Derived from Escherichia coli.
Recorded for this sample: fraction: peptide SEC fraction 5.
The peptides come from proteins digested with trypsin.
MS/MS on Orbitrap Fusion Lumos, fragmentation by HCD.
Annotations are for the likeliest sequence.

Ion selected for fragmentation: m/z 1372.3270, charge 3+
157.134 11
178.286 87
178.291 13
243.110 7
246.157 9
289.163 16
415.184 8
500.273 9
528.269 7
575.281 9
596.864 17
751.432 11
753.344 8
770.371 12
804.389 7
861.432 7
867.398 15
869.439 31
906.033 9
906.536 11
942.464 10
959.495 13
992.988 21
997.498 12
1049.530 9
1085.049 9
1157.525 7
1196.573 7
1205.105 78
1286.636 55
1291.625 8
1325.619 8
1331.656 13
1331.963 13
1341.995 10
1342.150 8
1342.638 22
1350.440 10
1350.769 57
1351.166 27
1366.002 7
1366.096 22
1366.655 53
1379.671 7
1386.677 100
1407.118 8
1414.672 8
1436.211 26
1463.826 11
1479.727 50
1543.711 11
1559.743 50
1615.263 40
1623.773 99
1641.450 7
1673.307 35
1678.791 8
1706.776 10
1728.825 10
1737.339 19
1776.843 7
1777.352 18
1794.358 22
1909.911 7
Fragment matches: 246.157 -> y2, 575.281 -> y5, 959.495 -> y8, 804.389 -> y13(2+), 942.464 -> y15(2+), 992.988 -> y16(2+), 1049.530 -> y17(2+), 1085.049 -> y18(2+), 1205.105 -> y20(2+), 1286.636 -> y21(2+), 1351.166 -> y22(2+), 1386.677 -> y23(2+), 1436.211 -> y24(2+), 1479.727 -> y25(2+), 1559.743 -> y26(2+), 1623.773 -> y27(2+), 1673.307 -> y28(2+), 1737.339 -> y29(2+), 1794.358 -> y30(2+), 1291.625 -> y33(3+), 415.184 -> b4, 528.269 -> b5, 770.371 -> b7, 869.439 -> b8, 997.498 -> b9, 1157.525 -> b10, 1414.672 -> b13, 1543.711 -> b14, 1706.776 -> b15, 1342.150 -> y22-H2O(2+), 1342.638 -> y22-NH3(2+), 1615.263 -> y27-NH3(2+), 1728.825 -> y29-NH3(2+), 753.344 -> b7-NH3, 1325.619 -> b12-H2O, 500.273 -> a5, 1678.791 -> a15, 1366.655 -> precursor-NH3(3+), 243.110 -> internal NQ
Top candidate: IEDGINQVQC[Carbamidomethyl]SVAEYPE[Methyl]AITYLLEQYDRVEAEEAR
Probability: 0.85
Alternatives: nothing close
Molecular formula: C178H276N46O64S
Calculated monoisotopic mass: 4113.9477 Da
Precursor mass error: +2.8 ppm
Species: Escherichia coli
Measured neutral mass: 4113.959 Da